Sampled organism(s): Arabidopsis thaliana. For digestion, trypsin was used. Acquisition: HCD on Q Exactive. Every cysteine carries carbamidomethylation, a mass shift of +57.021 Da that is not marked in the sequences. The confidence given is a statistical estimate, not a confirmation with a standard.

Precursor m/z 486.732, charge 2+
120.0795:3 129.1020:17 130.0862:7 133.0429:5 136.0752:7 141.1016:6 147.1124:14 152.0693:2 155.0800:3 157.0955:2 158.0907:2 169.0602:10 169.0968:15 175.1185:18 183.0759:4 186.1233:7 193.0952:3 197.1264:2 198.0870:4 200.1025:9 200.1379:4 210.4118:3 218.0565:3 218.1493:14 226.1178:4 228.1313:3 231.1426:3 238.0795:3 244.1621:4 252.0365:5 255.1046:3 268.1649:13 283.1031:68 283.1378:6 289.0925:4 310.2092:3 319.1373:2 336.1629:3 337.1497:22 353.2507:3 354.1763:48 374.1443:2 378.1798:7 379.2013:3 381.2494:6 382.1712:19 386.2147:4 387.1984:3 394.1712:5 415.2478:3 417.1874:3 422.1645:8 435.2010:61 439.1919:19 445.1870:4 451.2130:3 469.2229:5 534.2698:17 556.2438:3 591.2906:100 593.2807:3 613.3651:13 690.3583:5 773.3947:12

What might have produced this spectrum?
(pyro)-QGNVGVGCAK [0.99]

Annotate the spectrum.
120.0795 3 ?
129.1020 17 y(1)-H2O
130.0862 7 y(1)-NH3
133.0429 5 C(cam) immonium
136.0752 7 ?
141.1016 6 ?
147.1124 14 y(1)
152.0693 2 ?
155.0800 3 ?
157.0955 2 internal VG
158.0907 2 ?
169.0602 10 b(2)
169.0968 15 ?
175.1185 18 ?
183.0759 4 ?
186.1233 7 ?
193.0952 3 ?
197.1264 2 ?
198.0870 4 ?
200.1025 9 ?
200.1379 4 y(2)-H2O
210.4118 3 ?
218.0565 3 ?
218.1493 14 y(2)
226.1178 4 ?
228.1313 3 ?
231.1426 3 ?
238.0795 3 ?
244.1621 4 ?
252.0365 5 ?
255.1046 3 ?
268.1649 13 ?
283.1031 68 b(3)
283.1378 6 ?
289.0925 4 ?
310.2092 3 ?
319.1373 2 ?
336.1629 3 ?
337.1497 22 ?
353.2507 3 ?
354.1763 48 a(4)
374.1443 2 ?
378.1798 7 y(3)
379.2013 3 ?
381.2494 6 ?
382.1712 19 b(4)
386.2147 4 ?
387.1984 3 ?
394.1712 5 ?
415.2478 3 ?
417.1874 3 y(4)-H2O
422.1645 8 b(5)-NH3
435.2010 61 y(4)
439.1919 19 b(5)
445.1870 4 ?
451.2130 3 ?
469.2229 5 ?
534.2698 17 y(5)
556.2438 3 ?
591.2906 100 y(6)
593.2807 3 ?
613.3651 13 ?
690.3583 5 y(7)
773.3947 12 ?

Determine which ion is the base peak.
You are looking at y(6) at m/z 591.2906, which corresponds to the last 6 residues (GVGCAK), charge 1+.

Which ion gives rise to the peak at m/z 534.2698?
The ion at m/z 534.2698 is y(5), corresponding to the last 5 residues (VGCAK), charge 1+.

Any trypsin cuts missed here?
It has none.

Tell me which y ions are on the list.
y1, y2, y3, y4, y5, y6 and y7.